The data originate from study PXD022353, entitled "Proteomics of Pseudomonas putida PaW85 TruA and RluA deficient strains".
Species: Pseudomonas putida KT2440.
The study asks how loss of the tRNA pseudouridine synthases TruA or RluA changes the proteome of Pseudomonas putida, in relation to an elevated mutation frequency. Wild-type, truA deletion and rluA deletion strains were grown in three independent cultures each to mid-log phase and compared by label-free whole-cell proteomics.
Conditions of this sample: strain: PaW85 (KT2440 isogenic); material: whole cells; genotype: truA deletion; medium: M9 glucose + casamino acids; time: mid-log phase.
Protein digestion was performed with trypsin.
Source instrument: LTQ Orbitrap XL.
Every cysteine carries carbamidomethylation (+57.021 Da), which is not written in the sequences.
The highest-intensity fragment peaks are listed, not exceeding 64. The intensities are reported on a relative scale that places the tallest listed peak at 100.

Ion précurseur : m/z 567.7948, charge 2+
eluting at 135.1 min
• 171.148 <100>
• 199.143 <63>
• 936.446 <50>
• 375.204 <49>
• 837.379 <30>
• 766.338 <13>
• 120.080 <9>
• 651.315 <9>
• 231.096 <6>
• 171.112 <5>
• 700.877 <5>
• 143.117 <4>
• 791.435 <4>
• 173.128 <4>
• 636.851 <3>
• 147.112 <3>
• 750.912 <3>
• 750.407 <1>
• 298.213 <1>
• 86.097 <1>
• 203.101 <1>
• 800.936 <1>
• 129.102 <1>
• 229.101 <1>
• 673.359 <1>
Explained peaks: 120.080 imm(F) | 129.102 y1-18 | 143.117 internal-VA-28 | 147.112 y1 | 171.112 internal-VA | 171.148 a2 | 199.143 b2 | 229.101 internal-PM | 298.213 b3 | 375.204 y3 | 651.315 y5 | 766.338 y6 | 837.379 y7 | 936.446 y8
Candidates, best first:
1. VVVADFEPMK (almost certain)
Calculated monoisotopic mass: 1133.5791 Da
Bonds covered: 6 of 9
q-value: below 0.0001